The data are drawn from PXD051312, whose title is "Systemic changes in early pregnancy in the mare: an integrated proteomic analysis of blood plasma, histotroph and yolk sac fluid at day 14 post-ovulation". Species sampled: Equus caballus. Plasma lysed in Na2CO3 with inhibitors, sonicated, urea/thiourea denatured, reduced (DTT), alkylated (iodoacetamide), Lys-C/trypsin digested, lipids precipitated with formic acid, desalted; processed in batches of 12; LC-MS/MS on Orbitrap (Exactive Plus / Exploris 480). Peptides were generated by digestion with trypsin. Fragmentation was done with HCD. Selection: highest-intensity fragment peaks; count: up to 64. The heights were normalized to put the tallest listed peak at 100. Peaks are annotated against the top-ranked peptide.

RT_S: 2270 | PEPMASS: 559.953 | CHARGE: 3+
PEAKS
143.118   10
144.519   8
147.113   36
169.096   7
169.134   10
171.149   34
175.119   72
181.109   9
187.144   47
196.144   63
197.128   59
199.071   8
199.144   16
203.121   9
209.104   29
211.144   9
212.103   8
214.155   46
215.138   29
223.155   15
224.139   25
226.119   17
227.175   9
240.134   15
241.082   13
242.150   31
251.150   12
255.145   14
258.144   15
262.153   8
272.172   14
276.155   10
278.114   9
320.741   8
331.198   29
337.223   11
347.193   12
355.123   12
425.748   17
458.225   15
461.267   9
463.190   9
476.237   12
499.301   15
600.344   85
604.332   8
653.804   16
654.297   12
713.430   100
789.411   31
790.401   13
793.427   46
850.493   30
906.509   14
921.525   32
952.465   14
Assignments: 147.113 -> y1 +K; 276.155 -> y2 +E; 347.193 -> y3 +A; 476.237 -> y4 +E; 604.332 -> y5 +K; 789.411 -> y7 +GQ; 952.465 -> y8 +Y; 242.150 -> b2 +QI; 258.144 -> y2-H2O; 458.225 -> y4-H2O; 653.804 -> y11-NH3++; 224.139 -> b2-H2O; 337.223 -> b3-H2O; 214.155 -> a2; 463.190 -> NYGQ internal
Likeliest peptide: QILQENYGQKEAEK
Estimated probability: 99%
Formula: C72H116N20O26
Bond coverage: 8 of 13